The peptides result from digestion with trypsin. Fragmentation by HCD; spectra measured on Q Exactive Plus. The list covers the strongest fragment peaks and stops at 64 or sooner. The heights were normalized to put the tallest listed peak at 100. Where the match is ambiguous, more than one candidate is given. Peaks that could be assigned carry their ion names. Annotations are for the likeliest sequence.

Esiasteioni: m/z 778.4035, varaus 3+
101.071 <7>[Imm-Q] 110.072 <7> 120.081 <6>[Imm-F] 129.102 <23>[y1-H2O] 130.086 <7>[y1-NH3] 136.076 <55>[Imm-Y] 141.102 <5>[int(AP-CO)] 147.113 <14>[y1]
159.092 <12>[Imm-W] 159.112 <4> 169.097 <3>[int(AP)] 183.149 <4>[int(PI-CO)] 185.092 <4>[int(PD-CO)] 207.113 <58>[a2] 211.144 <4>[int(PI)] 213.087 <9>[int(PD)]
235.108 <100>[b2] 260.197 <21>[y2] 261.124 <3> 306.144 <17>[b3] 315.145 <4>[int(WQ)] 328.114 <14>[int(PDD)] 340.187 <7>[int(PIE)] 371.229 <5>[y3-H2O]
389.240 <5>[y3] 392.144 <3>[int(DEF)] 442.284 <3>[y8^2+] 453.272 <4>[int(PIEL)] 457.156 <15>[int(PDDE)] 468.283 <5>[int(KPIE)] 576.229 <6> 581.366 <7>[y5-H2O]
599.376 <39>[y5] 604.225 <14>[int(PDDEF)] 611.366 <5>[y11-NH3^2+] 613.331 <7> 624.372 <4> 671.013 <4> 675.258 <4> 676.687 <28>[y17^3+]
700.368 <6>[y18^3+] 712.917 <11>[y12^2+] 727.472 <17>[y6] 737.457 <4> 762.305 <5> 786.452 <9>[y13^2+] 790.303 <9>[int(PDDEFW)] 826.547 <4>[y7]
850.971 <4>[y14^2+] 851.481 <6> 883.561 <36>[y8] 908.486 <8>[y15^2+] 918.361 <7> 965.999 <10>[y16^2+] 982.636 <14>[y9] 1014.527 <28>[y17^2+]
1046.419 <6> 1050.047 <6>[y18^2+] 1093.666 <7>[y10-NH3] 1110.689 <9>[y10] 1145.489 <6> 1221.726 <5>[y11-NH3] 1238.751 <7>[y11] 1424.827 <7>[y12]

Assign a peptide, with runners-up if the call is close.
YAAPDDEFWQQVGVKPIELK [0.99]